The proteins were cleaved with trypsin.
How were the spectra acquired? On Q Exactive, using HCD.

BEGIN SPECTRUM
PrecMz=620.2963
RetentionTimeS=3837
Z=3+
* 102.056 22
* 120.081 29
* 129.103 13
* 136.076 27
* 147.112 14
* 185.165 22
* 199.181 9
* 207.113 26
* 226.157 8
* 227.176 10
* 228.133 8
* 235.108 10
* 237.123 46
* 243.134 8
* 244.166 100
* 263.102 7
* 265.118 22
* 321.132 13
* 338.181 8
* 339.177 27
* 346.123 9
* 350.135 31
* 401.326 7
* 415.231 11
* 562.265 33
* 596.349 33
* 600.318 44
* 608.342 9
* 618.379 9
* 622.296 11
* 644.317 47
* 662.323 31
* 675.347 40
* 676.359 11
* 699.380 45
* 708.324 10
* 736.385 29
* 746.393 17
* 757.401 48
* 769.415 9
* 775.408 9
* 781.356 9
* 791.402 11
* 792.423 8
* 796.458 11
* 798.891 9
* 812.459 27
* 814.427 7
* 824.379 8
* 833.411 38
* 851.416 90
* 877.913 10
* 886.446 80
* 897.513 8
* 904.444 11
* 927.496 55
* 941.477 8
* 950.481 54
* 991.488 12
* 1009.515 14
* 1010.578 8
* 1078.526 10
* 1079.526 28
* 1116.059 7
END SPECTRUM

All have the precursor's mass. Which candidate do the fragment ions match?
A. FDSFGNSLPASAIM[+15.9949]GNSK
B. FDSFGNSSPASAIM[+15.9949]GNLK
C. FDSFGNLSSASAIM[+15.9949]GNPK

FDSFGNLSSASAIM[+15.9949]GNPK, choice C. In terms of matched b and y ions, the counts are 5 for A, 4 for B and 15 for C.

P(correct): 99%
Matched peaks:
mz,ion
120.081,F immonium
129.103,y1-H2O
147.112,y1
226.157,y2-H2O
235.108,a2
244.166,y2
263.102,b2
338.181,y6^2+
350.135,b3
415.231,y4
562.265,y5
644.317,y13-H2O^2+
675.347,y6
746.393,y7
769.415,y8-CH4SO
781.356,b7
798.891,y16^2+
833.411,y8
886.446,y9-H2O
904.444,y9
927.496,y10-CH4SO
991.488,y10
1078.526,y11